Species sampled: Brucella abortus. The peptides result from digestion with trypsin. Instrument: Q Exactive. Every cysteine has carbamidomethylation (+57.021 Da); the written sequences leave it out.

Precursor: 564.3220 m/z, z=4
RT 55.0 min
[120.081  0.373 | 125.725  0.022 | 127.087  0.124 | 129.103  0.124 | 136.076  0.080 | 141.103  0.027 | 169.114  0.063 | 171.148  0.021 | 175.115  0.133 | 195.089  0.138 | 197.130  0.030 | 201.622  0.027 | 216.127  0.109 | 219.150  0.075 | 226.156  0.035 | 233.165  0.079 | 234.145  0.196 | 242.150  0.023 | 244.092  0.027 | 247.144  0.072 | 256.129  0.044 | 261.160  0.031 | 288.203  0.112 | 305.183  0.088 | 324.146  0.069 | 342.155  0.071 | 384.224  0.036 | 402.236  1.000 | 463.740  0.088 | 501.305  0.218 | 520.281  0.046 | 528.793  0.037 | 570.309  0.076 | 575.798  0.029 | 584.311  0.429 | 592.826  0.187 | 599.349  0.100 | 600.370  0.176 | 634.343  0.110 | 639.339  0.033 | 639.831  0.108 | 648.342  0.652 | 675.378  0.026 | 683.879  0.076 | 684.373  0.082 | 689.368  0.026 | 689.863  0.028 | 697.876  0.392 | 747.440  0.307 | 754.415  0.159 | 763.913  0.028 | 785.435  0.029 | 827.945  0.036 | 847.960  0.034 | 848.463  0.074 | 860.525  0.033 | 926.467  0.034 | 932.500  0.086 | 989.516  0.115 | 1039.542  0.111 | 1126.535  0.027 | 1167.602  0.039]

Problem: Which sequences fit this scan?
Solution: KPVATEYHLQQVIFVVPASK
Est. probability: 0.99
Next best: none found

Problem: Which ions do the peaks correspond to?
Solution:
120.081 → imm. F
129.103 → y1-H2O
136.076 → imm. Y
197.130 → PV internal
201.622 → y4++
219.150 → FV-CO internal
226.156 → b2
233.165 → IF-CO internal
234.145 → y2
242.150 → y5-H2O++
247.144 → FV internal
256.129 → PAS internal
261.160 → IF internal
305.183 → y3
384.224 → y4-H2O
402.236 → y4
463.740 → b8++
501.305 → y5
520.281 → b9++
575.798 → b10-NH3++
584.311 → b10++
599.349 → y11-H2O++
600.370 → y6
639.339 → b11-H2O++
639.831 → b11-NH3++
648.342 → b11++
689.368 → b12-NH3++
697.876 → b12++
747.440 → y7
754.415 → b13++
827.945 → b14++
860.525 → y8
926.467 → b8
1039.542 → b9
1167.602 → b10